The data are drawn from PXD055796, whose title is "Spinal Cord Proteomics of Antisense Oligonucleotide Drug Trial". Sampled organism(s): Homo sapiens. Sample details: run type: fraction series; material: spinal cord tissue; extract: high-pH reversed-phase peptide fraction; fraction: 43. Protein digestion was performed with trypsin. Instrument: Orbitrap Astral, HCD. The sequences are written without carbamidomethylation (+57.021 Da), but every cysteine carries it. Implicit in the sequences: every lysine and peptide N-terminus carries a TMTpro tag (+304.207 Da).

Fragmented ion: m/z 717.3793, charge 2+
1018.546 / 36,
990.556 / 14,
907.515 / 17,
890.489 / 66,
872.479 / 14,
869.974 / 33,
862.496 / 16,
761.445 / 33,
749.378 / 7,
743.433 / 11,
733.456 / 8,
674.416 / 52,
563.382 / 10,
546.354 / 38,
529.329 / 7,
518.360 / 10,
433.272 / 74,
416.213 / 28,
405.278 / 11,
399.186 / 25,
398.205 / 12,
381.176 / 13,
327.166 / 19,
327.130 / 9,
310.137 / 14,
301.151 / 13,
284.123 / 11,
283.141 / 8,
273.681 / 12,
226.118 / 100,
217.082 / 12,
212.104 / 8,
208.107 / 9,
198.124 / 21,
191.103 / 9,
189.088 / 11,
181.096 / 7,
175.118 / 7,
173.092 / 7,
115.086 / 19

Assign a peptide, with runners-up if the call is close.
QLQSEQPQTA (99%)

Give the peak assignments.
173.092 [y2-H2O]; 189.088 [internal SE-CO]; 191.103 [y2]; 198.124 [internal QP-CO]; 217.082 [internal SE]; 226.118 [internal QP]; 301.151 [y3-H2O]; 327.166 [internal PQT]; 398.205 [y4-H2O]; 399.186 [y4-NH3]; 405.278 [a1]; 416.213 [y4]; 433.272 [b1]; 518.360 [a2]; 529.329 [b2-NH3]; 546.354 [b2]; 674.416 [b3]; 733.456 [a4]; 743.433 [b4-H2O]; 761.445 [b4]; 862.496 [a5]; 872.479 [b5-H2O]; 890.489 [b5]; 990.556 [a6]; 1018.546 [b6]

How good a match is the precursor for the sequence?
Against the calculated m/z of 717.3814, the error is -2.9 ppm.

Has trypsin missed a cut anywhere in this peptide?
None were missed.

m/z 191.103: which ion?
That peak, m/z 191.103, is y2: the last 2 residues (TA), charge 1+.